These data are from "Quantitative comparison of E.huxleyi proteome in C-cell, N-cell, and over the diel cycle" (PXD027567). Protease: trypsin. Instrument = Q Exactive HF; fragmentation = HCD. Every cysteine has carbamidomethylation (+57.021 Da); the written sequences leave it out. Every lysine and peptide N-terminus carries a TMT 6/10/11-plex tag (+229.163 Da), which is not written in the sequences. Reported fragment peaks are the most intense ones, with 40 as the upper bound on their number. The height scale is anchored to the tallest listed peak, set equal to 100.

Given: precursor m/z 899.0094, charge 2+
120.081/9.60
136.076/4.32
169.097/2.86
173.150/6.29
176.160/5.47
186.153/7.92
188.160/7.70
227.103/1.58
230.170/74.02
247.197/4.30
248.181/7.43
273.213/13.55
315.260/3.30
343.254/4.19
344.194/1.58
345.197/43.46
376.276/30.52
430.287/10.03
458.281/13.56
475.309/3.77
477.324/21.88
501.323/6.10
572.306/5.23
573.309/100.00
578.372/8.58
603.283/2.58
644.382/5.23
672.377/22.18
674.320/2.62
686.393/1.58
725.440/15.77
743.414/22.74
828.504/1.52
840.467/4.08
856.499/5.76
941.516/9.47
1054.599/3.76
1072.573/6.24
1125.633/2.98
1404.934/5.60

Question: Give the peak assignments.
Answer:
  120.08 immonium F
  230.17 tag ion
  345.20 b1
  376.28 y1
  430.29 a2
  458.28 b2
  477.32 y2
  573.31 b3
  578.37 y3
  644.38 a4
  672.38 b4
  725.44 y4
  743.41 b5
  828.50 a6
  840.47 y5
  856.50 b6
  941.52 y6
  1054.60 y7
  1072.57 b8
  1125.63 y8

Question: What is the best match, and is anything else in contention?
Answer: DLDVAITDFTTK, very high

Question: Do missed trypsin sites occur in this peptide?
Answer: The peptide contains none.

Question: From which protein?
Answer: ATP synthase subunit d, mitochondrial (EHUX00137_LOCUS23040, A0A7S3SNA4), residues 32 to 43; it is shared, with other genes numbering 1.

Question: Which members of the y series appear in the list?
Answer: y1, y2, y3, y4, y5, y6, y7 and y8.

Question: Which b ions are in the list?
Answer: b1, b2, b3, b4, b5, b6 and b8.